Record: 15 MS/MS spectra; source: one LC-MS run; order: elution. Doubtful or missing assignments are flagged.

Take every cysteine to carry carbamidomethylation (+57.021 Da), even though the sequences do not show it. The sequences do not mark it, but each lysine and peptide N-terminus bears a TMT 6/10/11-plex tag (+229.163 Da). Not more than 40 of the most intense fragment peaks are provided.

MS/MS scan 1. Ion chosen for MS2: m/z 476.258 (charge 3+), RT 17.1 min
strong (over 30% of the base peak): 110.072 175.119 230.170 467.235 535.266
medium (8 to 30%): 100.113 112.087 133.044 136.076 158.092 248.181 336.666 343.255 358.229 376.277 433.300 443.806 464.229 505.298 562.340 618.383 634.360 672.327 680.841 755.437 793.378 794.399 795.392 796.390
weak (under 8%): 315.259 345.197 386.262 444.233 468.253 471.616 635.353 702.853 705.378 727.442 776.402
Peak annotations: 175.119: y1 +R, 464.229: y4 +GMT, 535.266: y5 +A, 672.327: y6 +H, 336.666: y6^2+, 505.298: b3 +GFA, 618.383: b4 +I, 755.437: b5 +H, 158.092: y1-NH3, 727.442: a5, 110.072: immonium H, 112.087: immonium R-NH3, 230.170: whole tag
Hits:
1. GFAIHHAGMTR: 99%
Share of listed intensity explained: 55% | Residues the ladder does not order: G1-A3, G8-T10

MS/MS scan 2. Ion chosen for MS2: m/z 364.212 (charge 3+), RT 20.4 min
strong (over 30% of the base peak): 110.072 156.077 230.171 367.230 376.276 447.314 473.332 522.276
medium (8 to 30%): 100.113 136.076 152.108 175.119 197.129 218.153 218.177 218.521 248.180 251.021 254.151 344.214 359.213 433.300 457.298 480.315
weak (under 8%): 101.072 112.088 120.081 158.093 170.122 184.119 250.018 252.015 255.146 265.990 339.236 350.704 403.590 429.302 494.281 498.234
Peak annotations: 156.077: y1 +H, 255.146: y2 +V, 498.234: y4 +QN[Deamidated], 367.230: b1 +H, 184.119: b1^2+, 480.315: b2 +L, 339.236: a1, 101.072: immonium Q, 110.072: immonium H, 230.171: whole tag
Hits:
1. HLLQN[Deamidated]VH: 65%
2. HLLQ[Deamidated]NVH: 30%
Taxon: Rattus norvegicus

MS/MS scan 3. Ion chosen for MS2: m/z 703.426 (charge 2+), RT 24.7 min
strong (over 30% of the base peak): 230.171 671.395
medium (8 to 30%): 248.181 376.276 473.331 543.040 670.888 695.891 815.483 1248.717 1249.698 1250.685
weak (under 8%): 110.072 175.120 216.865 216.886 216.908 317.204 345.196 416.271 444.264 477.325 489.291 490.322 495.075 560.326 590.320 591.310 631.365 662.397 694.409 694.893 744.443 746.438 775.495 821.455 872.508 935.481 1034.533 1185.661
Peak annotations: 376.276: y1 +K, 662.397: y4 +QSA, 775.495: y5 +L, 317.204: b1 +S, 489.291: b3 +TA, 560.326: b4 +A, 631.365: b5 +A, 744.443: b6 +L, 872.508: b7 +Q, 694.409: prec-H2O^2+, 230.171: whole tag
Hits:
1. STAAALQSAK: 99%
Share of listed intensity explained: 24% | Taxon: Rattus norvegicus | Residues the ladder does not order: T2-A3, S8-A9

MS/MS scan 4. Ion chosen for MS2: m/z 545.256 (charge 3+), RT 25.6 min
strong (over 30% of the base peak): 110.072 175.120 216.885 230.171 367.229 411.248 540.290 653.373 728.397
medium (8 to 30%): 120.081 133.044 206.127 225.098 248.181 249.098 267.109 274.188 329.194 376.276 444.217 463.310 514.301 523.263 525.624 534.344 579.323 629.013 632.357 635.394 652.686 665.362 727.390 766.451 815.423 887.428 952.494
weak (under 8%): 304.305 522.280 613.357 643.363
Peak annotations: no ion series assigned
Hits: no confident match

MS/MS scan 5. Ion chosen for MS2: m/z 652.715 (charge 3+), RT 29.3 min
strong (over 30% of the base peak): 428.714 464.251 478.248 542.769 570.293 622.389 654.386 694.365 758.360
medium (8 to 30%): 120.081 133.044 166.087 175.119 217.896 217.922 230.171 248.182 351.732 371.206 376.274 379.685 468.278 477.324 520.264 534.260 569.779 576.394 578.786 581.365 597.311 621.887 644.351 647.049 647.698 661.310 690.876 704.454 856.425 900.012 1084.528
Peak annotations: 376.274: y1 +K, 477.324: y2 +T, 576.394: y3 +V, 704.454: y4 +Q, 351.732: b2^2+ +KN[Deamidated], 570.293: b5^2+ +YCN, 690.876: b7^2+ +IQ, 647.049: prec-NH3^3+, 133.044: immonium C(cam), 230.171: whole tag
Hits:
1. KN[Deamidated]YCNIQVTK: 75%
2. KNYCN[Deamidated]IQVTK: 5%

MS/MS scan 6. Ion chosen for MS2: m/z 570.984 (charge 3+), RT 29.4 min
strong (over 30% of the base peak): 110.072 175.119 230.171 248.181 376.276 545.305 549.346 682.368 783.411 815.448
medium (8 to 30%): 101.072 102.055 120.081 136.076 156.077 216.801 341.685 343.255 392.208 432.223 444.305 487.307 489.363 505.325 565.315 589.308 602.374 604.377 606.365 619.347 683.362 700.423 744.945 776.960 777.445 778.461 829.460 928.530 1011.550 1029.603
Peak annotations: 175.119: y1 +R, 432.223: y3 +QE, 545.305: y4 +L, 682.368: y5 +H, 341.685: y5^2+, 783.411: y6 +T, 392.208: y6^2+, 343.255: b1 +L, 444.305: b2 +T, 700.423: b4 +QQ, 815.448: b5 +D, 928.530: b6 +I, 565.315: prec-NH3^3+, 101.072: immonium Q, 102.055: immonium E, 110.072: immonium H, 230.171: whole tag
Hits:
1. LTQQDITHLQER: 99%
Share of listed intensity explained: 53% | Taxon: Rattus norvegicus | Residues the ladder does not order: Q10-E11

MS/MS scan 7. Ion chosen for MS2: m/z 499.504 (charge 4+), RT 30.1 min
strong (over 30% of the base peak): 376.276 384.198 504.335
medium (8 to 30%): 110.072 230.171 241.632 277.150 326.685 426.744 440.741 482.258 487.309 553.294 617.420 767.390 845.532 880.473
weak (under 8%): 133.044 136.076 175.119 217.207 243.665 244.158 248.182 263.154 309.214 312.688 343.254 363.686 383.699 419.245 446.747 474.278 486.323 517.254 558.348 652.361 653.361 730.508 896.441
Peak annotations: 175.119: y1 +R, 419.245: y3 +LM, 653.361: y5 +PH, 896.441: y7 +DQ, 517.254: y8^2+ +H, 343.254: b1 +L, 558.348: b3 +TN, 110.072: immonium H, 133.044: immonium C(cam), 230.171: whole tag
Hits:
1. LTNCPFHDQPHLMR: 90%
Share of listed intensity explained: 12% | Taxon: Rattus norvegicus | Residues the ladder does not order: T2-N3, C4-F6, D8-Q9, P10-H11, L12-M13

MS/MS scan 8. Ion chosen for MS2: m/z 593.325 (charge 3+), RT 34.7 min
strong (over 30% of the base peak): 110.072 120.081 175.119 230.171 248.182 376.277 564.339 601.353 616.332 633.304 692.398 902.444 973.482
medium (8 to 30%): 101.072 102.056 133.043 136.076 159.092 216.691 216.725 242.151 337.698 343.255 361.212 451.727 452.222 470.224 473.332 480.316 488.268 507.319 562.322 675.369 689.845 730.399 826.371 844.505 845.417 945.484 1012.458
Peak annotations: 376.277: y1 +K, 507.319: y2 +M, 564.339: y3 +G, 692.398: y4 +Q, 488.268: b3 +NSG, 601.353: b4 +I, 730.399: b5 +E, 845.417: b6 +N[Deamidated], 902.444: b7 +G, 973.482: b8 +A, 675.369: y4-NH3, 945.484: a8, 242.151: LQ internal, 101.072: immonium Q, 102.056: immonium E, 230.171: whole tag
Hits:
1. NSGIEN[Deamidated]GALQGMK: 99%
Share of listed intensity explained: 53% | Taxon: Rattus norvegicus | Residues the ladder does not order: N1-G3

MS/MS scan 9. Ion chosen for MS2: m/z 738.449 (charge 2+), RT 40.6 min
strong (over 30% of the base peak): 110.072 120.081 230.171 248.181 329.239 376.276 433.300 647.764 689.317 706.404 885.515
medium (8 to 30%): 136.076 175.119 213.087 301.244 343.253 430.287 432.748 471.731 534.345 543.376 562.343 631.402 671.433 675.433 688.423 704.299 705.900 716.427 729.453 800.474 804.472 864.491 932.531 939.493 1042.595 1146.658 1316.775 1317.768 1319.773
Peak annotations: 376.276: y1 +K, 433.300: y2 +G, 562.343: y3 +E, 675.433: y4 +I, 804.472: y5 +E, 932.531: y6 +Q, 1146.658: y8 +TI, 329.239: b1 +V, 430.287: b2 +T, 543.376: b3 +I, 671.433: b4 +Q, 800.474: b5 +E, 1042.595: b7 +IE, 301.244: a1, 729.453: prec-NH3^2+, 230.171: whole tag
Hits:
1. VTIQEIEGK at M+1: 99%
Share of listed intensity explained: 42% | Taxon: Rattus norvegicus | Residues the ladder does not order: none

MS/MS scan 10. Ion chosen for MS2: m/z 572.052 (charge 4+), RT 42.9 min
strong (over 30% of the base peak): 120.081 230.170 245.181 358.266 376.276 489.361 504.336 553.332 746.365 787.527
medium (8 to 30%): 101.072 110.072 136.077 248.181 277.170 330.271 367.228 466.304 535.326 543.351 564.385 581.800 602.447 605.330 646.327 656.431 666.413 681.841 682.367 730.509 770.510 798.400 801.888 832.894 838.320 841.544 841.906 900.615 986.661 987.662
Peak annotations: 376.276: y1 +K, 504.336: y3 +GA, 646.327: y10^2+, 681.841: y11^2+ +A, 746.365: y12^2+ +E, 367.228: b1 +H, 466.304: b2 +V, 553.332: b3 +S, 277.170: b3^2+, 666.413: b4 +I, 841.906: b13^2+, 358.266: y1-H2O, 801.888: y13-NH3^2+, 535.326: b3-H2O, 832.894: b13-H2O^2+, 101.072: immonium Q, 110.072: immonium H, 136.077: immonium Y, 230.170: whole tag
Hits:
1. HVSIQEAESYAESVGAK with a sodium ion in place of a proton (+21.982 Da) (unlocalised): 90%
Taxon: Rattus norvegicus

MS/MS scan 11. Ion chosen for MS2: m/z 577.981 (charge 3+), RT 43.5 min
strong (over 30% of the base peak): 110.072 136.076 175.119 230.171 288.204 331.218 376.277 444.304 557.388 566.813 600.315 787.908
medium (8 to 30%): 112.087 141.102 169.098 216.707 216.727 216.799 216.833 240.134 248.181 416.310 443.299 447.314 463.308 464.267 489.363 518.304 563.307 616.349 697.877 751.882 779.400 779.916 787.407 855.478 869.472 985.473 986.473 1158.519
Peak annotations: 175.119: y1 +R, 600.315: y4 +VYY, 331.218: b1 +T, 444.304: b2 +I, 557.388: b3 +L, 1158.519: y10-NH3, 416.310: a2, 240.134: PAA internal, 112.087: immonium R-NH3, 136.076: immonium Y, 230.171: whole tag
Hits:
1. TILPAAAQDVYYR with a sodium ion in place of a proton (+21.982 Da) (unlocalised): 40%

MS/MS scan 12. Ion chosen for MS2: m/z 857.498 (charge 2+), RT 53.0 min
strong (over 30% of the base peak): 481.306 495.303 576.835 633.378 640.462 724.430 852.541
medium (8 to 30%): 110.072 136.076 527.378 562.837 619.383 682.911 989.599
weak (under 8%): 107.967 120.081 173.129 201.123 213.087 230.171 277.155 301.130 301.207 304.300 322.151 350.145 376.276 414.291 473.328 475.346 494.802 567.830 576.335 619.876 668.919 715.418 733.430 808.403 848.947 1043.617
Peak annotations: 301.207: b1 +A, 414.291: b2 +L, 527.378: b3 +L, 640.462: b4 +L, 852.541: b6 +PD, 989.599: b7 +H, 495.303: b7^2+, 576.835: b8^2+ +Y, 633.378: b9^2+ +L, 682.911: b10^2+ +V, 733.430: b11^2+ +T, 567.830: b8-H2O^2+, 724.430: b11-H2O^2+, 173.129: VT-CO internal, 201.123: VT internal, 213.087: PD internal, 277.155: YL internal, 301.130: HY internal, 350.145: PDH internal, 110.072: immonium H, 136.076: immonium Y, 230.171: whole tag
Hits:
1. ALLLPDHYLVTVM: 99%
Share of listed intensity explained: 79% | Taxon: Rattus norvegicus | Residues the ladder does not order: P5-D6, V12-M13

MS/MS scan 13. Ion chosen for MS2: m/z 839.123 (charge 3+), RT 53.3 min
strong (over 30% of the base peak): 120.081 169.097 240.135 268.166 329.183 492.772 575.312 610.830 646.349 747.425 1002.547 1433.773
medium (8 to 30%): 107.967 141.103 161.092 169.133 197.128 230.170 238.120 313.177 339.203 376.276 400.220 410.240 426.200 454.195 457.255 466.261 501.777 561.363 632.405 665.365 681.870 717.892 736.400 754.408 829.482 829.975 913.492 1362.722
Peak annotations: 161.092: y2 +AA, 329.183: y4 +PA, 400.220: y5 +A, 561.363: b3 +AFL, 632.405: b4 +A, 747.425: b5 +D, 1002.547: b8 +PSA, 1362.722: b12, 1433.773: b13 +A, 913.492: b7-H2O, 240.135: AAP internal, 268.166: APV internal, 339.203: AAPV internal, 410.240: PVAAA internal, 120.081: immonium F, 230.170: whole tag
Hits:
1. AFLADPSAFAAAAPVAAATTAAPAAA: 90%
Share of listed intensity explained: 50% | Residues the ladder does not order: A1-L3, P6-A8, F9-A12, P14-A21, P23-A24

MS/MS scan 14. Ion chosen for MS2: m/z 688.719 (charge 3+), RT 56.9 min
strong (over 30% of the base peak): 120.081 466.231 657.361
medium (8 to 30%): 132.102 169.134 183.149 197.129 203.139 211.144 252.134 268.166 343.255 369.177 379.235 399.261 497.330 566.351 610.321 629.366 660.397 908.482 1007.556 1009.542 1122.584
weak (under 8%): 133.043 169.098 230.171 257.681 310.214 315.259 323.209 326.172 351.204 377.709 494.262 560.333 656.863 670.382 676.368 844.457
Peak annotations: 132.102: y1 +L, 203.139: y2 +A, 399.261: y4 +PV, 343.255: b1 +L, 497.330: b3 +PG, 657.361: b4 +C, 908.482: b7 +PPG, 1007.556: b8 +V, 1122.584: b9 +D, 315.259: a1, 629.366: a4, 169.134: PV-CO internal, 183.149: PI-CO internal, 197.129: PV internal, 211.144: PI internal, 252.134: PPG internal, 268.166: PVA internal, 310.214: PIV internal, 326.172: DPI internal, 351.204: PPGV internal, 369.177: PGVD internal, 466.231: PPGVD internal, 120.081: immonium F, 133.043: immonium C(cam), 230.171: whole tag
Hits:
1. LPGCPPGVDPIVSFPVAL: 99%
Share of listed intensity explained: 80% | Residues the ladder does not order: P2-G3, P5-G7, P10-F14, P15-V16

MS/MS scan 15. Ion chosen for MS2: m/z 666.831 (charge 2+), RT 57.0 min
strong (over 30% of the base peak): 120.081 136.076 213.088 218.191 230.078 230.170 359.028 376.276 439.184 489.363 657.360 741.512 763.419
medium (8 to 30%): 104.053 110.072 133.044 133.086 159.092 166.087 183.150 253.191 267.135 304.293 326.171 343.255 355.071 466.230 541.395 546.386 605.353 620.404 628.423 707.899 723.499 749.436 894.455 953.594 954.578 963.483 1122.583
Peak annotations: 166.087: y1 +F, 605.353: b3 +DFL, 763.419: b5 +TG, 894.455: b6 +M, 104.053: immonium M, 120.081: immonium F, 133.044: immonium C(cam), 230.170: whole tag
Hits:
1. DFLTGMCLF: 55%

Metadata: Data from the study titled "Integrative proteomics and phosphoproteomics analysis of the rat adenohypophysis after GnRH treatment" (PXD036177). Sample species: Rattus norvegicus. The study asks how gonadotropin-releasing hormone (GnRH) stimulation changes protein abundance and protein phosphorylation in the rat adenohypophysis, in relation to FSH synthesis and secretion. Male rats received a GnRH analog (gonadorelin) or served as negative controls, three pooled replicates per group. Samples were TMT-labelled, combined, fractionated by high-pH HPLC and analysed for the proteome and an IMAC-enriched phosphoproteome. The sample: material: adenohypophysis; multiplexed conditions: negative control and GnRH (gonadorelin) treated. For digestion, trypsin was used. Fragment spectra were generated by HCD and measured on Q Exactive HF.